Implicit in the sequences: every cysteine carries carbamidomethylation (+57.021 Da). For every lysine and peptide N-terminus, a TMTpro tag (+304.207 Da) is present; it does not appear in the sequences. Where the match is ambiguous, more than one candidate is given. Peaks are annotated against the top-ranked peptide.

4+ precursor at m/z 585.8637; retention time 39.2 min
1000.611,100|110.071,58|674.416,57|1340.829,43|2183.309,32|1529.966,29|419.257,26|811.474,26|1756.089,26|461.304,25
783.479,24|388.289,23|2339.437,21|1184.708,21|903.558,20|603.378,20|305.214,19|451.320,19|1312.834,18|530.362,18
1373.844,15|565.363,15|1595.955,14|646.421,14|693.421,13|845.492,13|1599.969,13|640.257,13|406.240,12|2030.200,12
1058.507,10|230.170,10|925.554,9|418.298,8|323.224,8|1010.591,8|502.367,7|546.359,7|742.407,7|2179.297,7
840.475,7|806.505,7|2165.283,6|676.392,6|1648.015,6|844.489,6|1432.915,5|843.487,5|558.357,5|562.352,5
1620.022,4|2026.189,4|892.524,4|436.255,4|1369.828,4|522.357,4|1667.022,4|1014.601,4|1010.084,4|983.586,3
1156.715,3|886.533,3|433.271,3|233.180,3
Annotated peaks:
y1	451.320
y2	565.363
y3	693.421
y4	806.505
y5	903.558
y6	1000.611
y7	1432.915
y8	1529.966
y9	1667.022
b1	418.298
b2	546.359
b3	603.378
b4	674.416
b5	811.474
b5(2+)	406.240
b7	1340.829
b10	1648.015
y3-NH3	676.392
y5-NH3	886.533
y6-NH3	983.586
a4	646.421
a5	783.479
a7	1312.834
a10	1620.022
int(PPLQ)	436.255
int(PK-CO)	502.367
int(PK)	530.362
immonium H	110.071
tag ion	305.214
Putative peptide: LQGAHPKPPLQNK, probability 0.99
Modified residues: only the fixed ones
Elemental formula: C88[13C]21H181N23[15N]6O26
Calculated mass: 2339.4259 Da
Error: -0.1 ppm
Share of listed intensity explained: 60%
Bonds covered: 12 of 12
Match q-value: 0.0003
Observed mass: 2339.426 Da

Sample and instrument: The sample originates from Rattus norvegicus. The sample was digested using trypsin. The experiment used Q Exactive HF as its mass spectrometer.